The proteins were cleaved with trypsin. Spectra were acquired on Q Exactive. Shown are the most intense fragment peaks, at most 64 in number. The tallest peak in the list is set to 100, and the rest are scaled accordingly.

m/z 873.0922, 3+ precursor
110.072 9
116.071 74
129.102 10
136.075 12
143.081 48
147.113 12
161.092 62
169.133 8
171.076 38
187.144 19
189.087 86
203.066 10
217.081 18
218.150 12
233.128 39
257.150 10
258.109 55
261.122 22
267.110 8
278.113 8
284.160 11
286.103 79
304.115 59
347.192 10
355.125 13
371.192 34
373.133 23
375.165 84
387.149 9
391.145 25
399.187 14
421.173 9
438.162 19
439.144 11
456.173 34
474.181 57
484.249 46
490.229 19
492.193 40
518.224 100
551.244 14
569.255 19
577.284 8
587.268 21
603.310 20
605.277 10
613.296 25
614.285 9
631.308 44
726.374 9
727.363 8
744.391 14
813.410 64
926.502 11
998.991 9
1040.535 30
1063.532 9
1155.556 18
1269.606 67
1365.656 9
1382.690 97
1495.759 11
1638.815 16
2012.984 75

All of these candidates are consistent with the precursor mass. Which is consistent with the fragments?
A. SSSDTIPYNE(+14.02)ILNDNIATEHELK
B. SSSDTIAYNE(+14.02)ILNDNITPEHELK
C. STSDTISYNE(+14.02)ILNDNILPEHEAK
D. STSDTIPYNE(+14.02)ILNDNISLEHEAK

D, peptide STSDTIPYNE(+14.02)ILNDNISLEHEAK. Matched b and y ions: 1 for A, 1 for B, 11 for C and 20 for D.

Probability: 85%
Interpreted peaks: H immonium 110.072; y1-H2O 129.102; Y immonium 136.075; y1 147.113; a2 161.092; b2-H2O 171.076; b2 189.087; SD internal 203.066; DT internal 217.081; y2 218.150; PY-CO internal 233.128; E(+14.02)I internal 257.150; b3-H2O 258.109; PY internal 261.122; EH internal 267.110; YN internal 278.113; TSD-H2O internal 286.103; TSD internal 304.115; y3 347.192; NE(+14.02)I internal 371.192; b4-H2O 373.133; PYN internal 375.165; b4 391.145; YNE(+14.02) internal 421.173; b5-H2O 474.181; y4 484.249; b5 492.193; PYNE(+14.02) internal 518.224; a6 577.284; b6-H2O 587.268; b6 605.277; y5 613.296; PYNE(+14.02)I internal 631.308; y6 726.374; PYNE(+14.02)IL internal 744.391; y7 813.410; y8 926.502; y9 1040.535; y18²⁺ 1063.532; y10 1155.556; y11 1269.606; y12-NH3 1365.656; y12 1382.690; y13 1495.759; y14 1638.815; y17 2012.984